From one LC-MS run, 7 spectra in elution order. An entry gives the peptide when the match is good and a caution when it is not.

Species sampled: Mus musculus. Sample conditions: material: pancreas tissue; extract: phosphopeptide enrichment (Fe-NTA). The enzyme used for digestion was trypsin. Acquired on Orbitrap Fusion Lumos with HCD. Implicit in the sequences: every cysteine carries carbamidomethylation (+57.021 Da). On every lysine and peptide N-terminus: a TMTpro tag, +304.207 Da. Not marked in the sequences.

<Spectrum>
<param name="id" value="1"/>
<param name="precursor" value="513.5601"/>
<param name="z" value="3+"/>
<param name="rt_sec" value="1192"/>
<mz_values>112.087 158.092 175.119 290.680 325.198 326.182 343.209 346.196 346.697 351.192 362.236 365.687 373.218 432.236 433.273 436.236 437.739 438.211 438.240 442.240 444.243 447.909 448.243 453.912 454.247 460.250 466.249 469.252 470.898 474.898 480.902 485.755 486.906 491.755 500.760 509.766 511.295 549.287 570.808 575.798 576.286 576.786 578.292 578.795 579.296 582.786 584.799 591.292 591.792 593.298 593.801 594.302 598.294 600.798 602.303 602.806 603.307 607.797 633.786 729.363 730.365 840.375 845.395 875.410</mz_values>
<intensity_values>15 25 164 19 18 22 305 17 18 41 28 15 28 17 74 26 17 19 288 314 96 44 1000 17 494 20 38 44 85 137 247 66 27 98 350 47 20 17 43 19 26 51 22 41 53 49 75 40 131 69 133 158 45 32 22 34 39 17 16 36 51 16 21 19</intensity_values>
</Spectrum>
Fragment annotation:
| m/z | ion |
|---|---|
| 343.209 | y3 |
| 480.902 | p-H3PO4+++ |
| 175.119 | y1 |
| 433.273 | b2 |
| 598.294 | y6-H3PO4 |
| 469.252 | y5-H3PO4 |
| 466.249 | b7-H3PO4++ |
| 362.236 | b1 |
| 373.218 | b5-H3PO4++ |
| 158.092 | y1-NH3 |
| 326.182 | y3-NH3 |
| 325.198 | y3-H2O |
| 437.739 | b6-H3PO4++ |
| 633.786 | b10-H3PO4++ |
| 112.087 | imm R-NH3 |
Top hit: GAS(ph)SREGS(ph)PAR
Confidence in the match: 55%
Other contenders: GASS(ph)REGS(ph)PAR - 45%
Organism: Mus musculus

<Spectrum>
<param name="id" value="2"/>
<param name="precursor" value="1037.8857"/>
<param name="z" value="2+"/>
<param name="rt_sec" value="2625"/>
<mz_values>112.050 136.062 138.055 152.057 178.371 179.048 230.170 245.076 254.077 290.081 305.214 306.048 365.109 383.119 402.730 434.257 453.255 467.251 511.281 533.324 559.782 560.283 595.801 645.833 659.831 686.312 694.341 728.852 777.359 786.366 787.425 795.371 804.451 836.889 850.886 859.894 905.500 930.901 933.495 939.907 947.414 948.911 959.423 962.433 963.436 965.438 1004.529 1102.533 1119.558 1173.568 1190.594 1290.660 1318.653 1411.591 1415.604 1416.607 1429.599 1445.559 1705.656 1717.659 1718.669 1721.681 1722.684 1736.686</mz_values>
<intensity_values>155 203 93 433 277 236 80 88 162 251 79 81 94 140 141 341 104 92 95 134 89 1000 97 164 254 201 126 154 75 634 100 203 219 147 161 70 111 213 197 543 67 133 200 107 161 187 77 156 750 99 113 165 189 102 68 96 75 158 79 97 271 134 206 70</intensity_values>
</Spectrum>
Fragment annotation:
| m/z | ion |
|---|---|
| 560.283 | b7++ |
| 1119.558 | b7 |
| 434.257 | b1 |
| 659.831 | b9++ |
| 290.081 | y2-H2O |
| 179.048 | y1 |
| 804.451 | b4 |
| 933.495 | b5 |
| 1318.653 | b9 |
| 1290.660 | a9 |
| 1102.533 | b7-NH3 |
| 533.324 | b2 |
| 694.341 | b10-H3PO4++ |
| 1190.594 | b8 |
| 905.500 | a5 |
| 787.425 | b4-NH3 |
| 1173.568 | b8-NH3 |
| 595.801 | b8++ |
| 305.214 | whole tag |
| 1004.529 | b6 |
Top hit: EVRDEADAQS(ph)S(ph)DEC
Confidence in the match: 99%
Chemical formula: C68[13C]7H122N20[15N]2O40P2S; Intensity explained: 40%; Bonds covered: 9 of 13; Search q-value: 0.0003; Organism: Mus musculus; Residues whose order the peaks leave open: R3-D4, S10-E13

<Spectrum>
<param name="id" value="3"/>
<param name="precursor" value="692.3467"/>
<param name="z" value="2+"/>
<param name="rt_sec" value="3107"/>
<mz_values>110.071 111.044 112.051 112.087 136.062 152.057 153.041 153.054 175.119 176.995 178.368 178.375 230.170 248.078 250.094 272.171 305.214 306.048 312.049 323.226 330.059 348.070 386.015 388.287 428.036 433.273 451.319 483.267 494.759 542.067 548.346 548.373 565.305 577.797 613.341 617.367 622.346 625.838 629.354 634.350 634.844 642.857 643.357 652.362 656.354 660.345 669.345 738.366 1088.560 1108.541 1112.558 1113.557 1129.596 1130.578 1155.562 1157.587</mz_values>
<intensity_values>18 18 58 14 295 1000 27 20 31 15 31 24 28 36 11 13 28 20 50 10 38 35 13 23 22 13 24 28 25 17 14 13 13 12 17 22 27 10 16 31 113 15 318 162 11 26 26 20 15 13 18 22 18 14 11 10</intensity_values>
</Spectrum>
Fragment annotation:
| m/z | ion |
|---|---|
| 643.357 | p-H3PO4++ |
| 175.119 | y1 |
| 483.267 | y5 |
| 305.214 | whole tag |
| 669.345 | y6 |
| 617.367 | b3-H3PO4 |
| 738.366 | y7-H3PO4 |
| 112.087 | imm R-NH3 |
| 548.346 | b2 |
| 272.171 | y2 |
Top hit: SRS(ph)WPGGPR
Confidence in the match: 95%
Chemical formula: C51[13C]7H92N17[15N]2O18P; Intensity explained: 17%; Bonds covered: 5 of 8; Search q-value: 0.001; Organism: Mus musculus; Residues whose order the peaks leave open: S1-R2, P5-G7

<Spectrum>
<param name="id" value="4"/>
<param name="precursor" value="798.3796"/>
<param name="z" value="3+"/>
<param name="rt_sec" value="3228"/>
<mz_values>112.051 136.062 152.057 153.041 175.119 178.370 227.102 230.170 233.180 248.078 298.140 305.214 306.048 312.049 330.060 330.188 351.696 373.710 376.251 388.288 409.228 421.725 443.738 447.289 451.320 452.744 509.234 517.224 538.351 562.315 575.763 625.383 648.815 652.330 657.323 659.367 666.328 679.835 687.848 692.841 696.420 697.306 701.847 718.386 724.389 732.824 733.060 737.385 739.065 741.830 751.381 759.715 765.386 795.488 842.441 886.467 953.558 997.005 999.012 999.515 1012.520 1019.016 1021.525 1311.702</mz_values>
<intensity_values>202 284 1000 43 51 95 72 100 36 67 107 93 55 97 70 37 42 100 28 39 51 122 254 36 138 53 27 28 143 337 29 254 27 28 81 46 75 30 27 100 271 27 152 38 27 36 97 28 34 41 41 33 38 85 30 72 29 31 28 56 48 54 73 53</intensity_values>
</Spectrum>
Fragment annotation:
| m/z | ion |
|---|---|
| 696.420 | y4 |
| 625.383 | y3 |
| 538.351 | y2 |
| 451.320 | y1 |
| 373.710 | b4-H3PO4++ |
| 305.214 | whole tag |
| 795.488 | y5 |
| 1311.702 | y11 |
| 409.228 | b5-H3PO4++ |
| 953.558 | y7 |
Top hit: TS(ph)RDAS(ph)PSSSSAVASSK
Confidence in the match: 15%
Other contenders: TS(ph)RDASPSSS(ph)SAVASSK - 15%; TS(ph)RDASPSS(ph)SSAVASSK - 10%; T(ph)SRDAS(ph)PSSSSAVASSK - 10%

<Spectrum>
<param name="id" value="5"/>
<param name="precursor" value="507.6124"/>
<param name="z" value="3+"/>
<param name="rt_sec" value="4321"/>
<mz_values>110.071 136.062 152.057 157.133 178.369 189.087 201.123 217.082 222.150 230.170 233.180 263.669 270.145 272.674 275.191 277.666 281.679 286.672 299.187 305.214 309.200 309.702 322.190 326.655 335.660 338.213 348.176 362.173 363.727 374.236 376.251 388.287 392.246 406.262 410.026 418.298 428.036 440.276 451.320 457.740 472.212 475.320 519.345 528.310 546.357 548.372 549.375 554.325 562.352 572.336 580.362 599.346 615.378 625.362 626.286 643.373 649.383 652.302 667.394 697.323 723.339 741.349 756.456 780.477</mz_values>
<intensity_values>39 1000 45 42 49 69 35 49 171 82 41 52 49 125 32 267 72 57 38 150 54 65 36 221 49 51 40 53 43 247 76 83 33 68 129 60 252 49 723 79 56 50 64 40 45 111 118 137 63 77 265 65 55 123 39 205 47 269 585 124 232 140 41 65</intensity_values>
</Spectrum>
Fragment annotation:
| m/z | ion |
|---|---|
| 451.320 | y1 |
| 667.394 | y3 |
| 652.302 | b3-H2O |
| 580.362 | y2 |
| 723.339 | b4-H2O |
| 643.373 | b4-H3PO4 |
| 305.214 | whole tag |
| 741.349 | b4 |
| 572.336 | b3-H3PO4 |
| 281.679 | y2-H2O++ |
| 780.477 | y4 |
| 562.352 | y2-H2O |
| 472.212 | b1 |
| 270.145 | int. PTA |
| 649.383 | y3-H2O |
| 756.456 | b5-H3PO4 |
Top hit: S(ph)PTALSEK
Confidence in the match: 99%
Chemical formula: C51[13C]14H112N11[15N]4O23P; Intensity explained: 39%; Bonds covered: 5 of 7; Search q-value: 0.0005; Organism: Mus musculus; Residues whose order the peaks leave open: P2-A4

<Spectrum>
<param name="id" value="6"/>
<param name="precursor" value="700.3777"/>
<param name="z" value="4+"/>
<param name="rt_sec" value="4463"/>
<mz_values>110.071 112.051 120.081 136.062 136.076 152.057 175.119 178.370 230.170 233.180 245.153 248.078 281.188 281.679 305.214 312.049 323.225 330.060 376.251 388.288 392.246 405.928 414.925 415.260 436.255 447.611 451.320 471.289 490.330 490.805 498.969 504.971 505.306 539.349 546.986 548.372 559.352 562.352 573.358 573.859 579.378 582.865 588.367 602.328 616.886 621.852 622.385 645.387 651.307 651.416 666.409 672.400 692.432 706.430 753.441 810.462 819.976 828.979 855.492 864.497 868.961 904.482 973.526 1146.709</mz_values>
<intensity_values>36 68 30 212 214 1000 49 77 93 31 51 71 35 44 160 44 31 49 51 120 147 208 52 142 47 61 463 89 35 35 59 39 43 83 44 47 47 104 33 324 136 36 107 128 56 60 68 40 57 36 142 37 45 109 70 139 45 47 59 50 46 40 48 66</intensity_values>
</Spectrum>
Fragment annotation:
| m/z | ion |
|---|---|
| 451.320 | y1 |
| 573.859 | b6-H3PO4++ |
| 136.076 | imm Y |
| 305.214 | whole tag |
| 392.246 | b1 |
| 666.409 | y3 |
| 810.462 | y5 |
| 579.378 | y2 |
| 706.430 | b9-H3PO4++ |
| 588.367 | b3 |
| 562.352 | y2-NH3 |
| 471.289 | b2-H2O |
| 539.349 | b5++ |
| 753.441 | y4 |
| 622.385 | b7-H3PO4++ |
| 1146.709 | b6-H3PO4 |
| 864.497 | b13-H3PO4++ |
| 973.526 | y6 |
| 828.979 | b12-H3PO4++ |
| 868.961 | b12-H2O++ |
| 281.679 | y2-NH3++ |
| 645.387 | b4 |
| 904.482 | b13-H2O++ |
| 490.330 | int. GK |
Top hit: SPVGKS(ph)PPATGSAYGSSQK
Confidence in the match: 99%
Chemical formula: C101[13C]21H200N25[15N]6O40P; Intensity explained: 44%; Bonds covered: 10 of 18; Organism: Mus musculus; Residues whose order the peaks leave open: P2-V3, S6-A13

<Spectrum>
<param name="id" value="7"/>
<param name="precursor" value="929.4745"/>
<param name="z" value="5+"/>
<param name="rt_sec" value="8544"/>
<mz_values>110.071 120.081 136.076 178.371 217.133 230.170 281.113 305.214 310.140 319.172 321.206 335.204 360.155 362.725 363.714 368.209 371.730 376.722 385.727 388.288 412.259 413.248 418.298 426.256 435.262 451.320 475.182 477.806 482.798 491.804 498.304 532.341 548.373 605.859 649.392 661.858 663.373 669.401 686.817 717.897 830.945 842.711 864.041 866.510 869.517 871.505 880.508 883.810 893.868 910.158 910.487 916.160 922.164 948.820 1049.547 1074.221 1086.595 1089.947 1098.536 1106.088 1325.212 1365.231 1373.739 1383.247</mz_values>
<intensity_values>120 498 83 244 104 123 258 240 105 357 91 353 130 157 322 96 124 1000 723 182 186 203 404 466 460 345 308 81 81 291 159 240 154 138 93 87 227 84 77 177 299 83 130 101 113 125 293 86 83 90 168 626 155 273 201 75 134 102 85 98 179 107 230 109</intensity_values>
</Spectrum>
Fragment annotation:
| m/z | ion |
|---|---|
| 376.722 | b4-H2O++ |
| 385.727 | b4++ |
| 120.081 | imm F |
| 426.256 | b5-H2O++ |
| 435.262 | b5++ |
| 418.298 | b1 |
| 319.172 | y3 |
| 335.204 | b3++ |
| 475.182 | int. DDPF |
| 830.945 | y12++ |
| 491.804 | b6++ |
| 948.820 | y22+++ |
| 305.214 | whole tag |
| 532.341 | b2 |
| 1373.739 | y22-H3PO4++ |
| 663.373 | b9++ |
| 1049.547 | y16-H3PO4++ |
| 1325.212 | y21-H3PO4++ |
| 717.897 | y10++ |
| 605.859 | b8++ |
| 360.155 | int. DPF |
| 110.071 | imm H |
| 869.517 | b5 |
| 310.140 | int. DPP |
| 1106.088 | y17-H3PO4++ |
| 649.392 | int. PPDLLI |
| 1098.536 | y16++ |
| 669.401 | b3 |
| 482.798 | b6-H2O++ |
Top hit: INHTVILDDPFDDPPDLLIPDRS(ph)PEPTKEQLDSGR
Confidence in the match: 90%
Chemical formula: C189[13C]14H323N48[15N]4O69P; Intensity explained: 59%; Bonds covered: 13 of 34; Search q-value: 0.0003; Organism: Mus musculus; Residues whose order the peaks leave open: L7-D8, P10-D13, P14-I19, P20-S23, P24-E25, P26-D32, S33-R35